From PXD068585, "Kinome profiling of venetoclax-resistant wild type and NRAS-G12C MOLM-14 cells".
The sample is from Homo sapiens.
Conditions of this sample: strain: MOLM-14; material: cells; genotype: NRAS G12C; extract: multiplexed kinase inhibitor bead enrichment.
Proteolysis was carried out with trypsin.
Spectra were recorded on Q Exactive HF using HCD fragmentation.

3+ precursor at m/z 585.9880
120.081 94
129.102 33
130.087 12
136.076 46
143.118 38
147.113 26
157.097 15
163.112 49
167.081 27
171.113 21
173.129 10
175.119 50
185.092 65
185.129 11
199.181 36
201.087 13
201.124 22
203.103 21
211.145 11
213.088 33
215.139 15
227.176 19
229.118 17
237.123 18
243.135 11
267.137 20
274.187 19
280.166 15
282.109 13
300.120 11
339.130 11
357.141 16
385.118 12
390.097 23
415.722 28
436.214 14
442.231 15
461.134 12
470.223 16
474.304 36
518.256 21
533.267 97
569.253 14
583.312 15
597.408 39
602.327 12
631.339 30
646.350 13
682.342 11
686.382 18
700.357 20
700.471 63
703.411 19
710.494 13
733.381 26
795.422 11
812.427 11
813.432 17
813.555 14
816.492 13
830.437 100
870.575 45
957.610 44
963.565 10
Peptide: LIGSVDDLLPSLPSSSR (prob. 0.99)
PTMs: none
Formula: C76H130N20O27
Precursor error: +0.4 ppm
Matched intensity: 29%
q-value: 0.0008
Organism: Homo sapiens
Assigned peaks: y(1) at 175.119, a(2) at 199.181, b(2) at 227.176, y(5)++ at 267.137, y(8)++ at 415.722, y(4) at 436.214, y(5) at 533.267, y(6) at 646.350, b(7)-H2O at 682.342, b(7) at 700.357, y(7) at 733.381, b(8)-H2O at 795.422, y(8)-H2O at 812.427, b(8) at 813.432, y(8) at 830.437
Probable co-eluting peptide: DPSGLLISVIR [z=2] - b(2) at 213.088, b(3) at 300.120, b(4) at 357.141, b(5) at 470.223, y(4) at 474.304, b(6) at 583.312, y(6) at 700.471, y(7) at 813.555, y(8) at 870.575, y(9) at 957.610